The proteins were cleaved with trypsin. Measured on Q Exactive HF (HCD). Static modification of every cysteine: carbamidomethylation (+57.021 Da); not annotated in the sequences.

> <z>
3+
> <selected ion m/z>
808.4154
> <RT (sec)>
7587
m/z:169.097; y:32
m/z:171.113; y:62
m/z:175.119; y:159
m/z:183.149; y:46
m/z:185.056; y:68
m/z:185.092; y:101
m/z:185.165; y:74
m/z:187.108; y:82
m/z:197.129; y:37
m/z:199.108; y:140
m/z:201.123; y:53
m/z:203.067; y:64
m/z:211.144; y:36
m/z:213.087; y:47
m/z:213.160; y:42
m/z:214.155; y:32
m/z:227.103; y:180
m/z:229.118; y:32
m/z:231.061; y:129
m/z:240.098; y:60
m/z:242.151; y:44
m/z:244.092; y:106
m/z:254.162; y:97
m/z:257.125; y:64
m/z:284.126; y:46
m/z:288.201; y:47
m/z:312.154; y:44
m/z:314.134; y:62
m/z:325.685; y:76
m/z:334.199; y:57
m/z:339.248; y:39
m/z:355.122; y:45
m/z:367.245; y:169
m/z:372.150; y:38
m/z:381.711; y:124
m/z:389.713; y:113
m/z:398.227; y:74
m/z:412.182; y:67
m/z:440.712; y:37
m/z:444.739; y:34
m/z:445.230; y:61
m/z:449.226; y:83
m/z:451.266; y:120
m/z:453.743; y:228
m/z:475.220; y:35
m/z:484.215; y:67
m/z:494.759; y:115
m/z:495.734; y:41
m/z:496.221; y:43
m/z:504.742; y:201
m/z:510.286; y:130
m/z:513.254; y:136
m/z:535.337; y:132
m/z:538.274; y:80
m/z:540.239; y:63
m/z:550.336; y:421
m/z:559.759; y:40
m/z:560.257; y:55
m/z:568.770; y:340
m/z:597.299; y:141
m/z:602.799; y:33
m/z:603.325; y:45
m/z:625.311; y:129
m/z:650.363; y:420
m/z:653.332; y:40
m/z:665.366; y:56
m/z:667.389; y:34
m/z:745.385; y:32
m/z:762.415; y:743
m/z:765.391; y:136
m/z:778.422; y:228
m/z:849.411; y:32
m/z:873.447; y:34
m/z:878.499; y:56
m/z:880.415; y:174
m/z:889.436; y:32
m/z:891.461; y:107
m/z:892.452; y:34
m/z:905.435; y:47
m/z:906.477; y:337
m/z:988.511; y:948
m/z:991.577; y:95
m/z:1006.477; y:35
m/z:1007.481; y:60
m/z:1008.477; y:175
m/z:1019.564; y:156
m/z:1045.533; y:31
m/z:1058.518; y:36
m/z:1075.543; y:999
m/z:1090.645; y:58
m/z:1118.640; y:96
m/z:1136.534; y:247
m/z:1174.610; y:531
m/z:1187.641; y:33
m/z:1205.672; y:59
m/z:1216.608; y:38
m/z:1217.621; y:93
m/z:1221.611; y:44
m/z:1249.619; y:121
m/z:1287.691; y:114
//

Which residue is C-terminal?
Arginine (R)

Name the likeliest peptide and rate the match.
DDPRLPADQQLVSPEPDVYIR
Probability correct: 0.99

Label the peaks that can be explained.
mz,ion
169.097,int PA
175.119,y1
183.149,int LP-CO
185.092,int SP
185.165,int LV-CO
187.108,int VS
199.108,int PE-CO
203.067,a2
211.144,int LP
213.087,int DP
213.160,int LV
214.155,int QL-CO
227.103,int PE
231.061,b2
242.151,int QL
244.092,int DQ
254.162,int PR
257.125,int QQ
284.126,int PAD
288.201,y2
312.154,int PDV
314.134,int SPE
367.245,int PRL
372.150,int DQQ
381.711,y6++
412.182,int PADQ
440.712,b8++
451.266,y3
475.220,int PDVY
484.215,b4
494.759,y8++
495.734,b9-H2O++
504.742,b9++
535.337,int PRLPA
538.274,y9++
540.239,int PADQQ
550.336,y4
560.257,b10-NH3++
568.770,b10++
597.299,b5
625.311,b11++
650.363,int PRLPAD
665.366,y5
745.385,y6-NH3
762.415,y6
765.391,b7
873.447,y7-H2O
880.415,b8
891.461,y7
988.511,y8
1008.477,b9
1058.518,y9-NH3
1075.543,y9
1136.534,b10
1174.610,y10
1249.619,b11
1287.691,y11

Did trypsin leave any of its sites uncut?
Missed after R4; count 1.

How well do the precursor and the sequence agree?
The error is +4.7 ppm relative to the theoretical m/z of 808.4116.

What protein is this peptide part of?
Protein phosphatase ppm-1.A (ppm-1.A, Q19775, Caenorhabditis elegans), residues 294 to 314.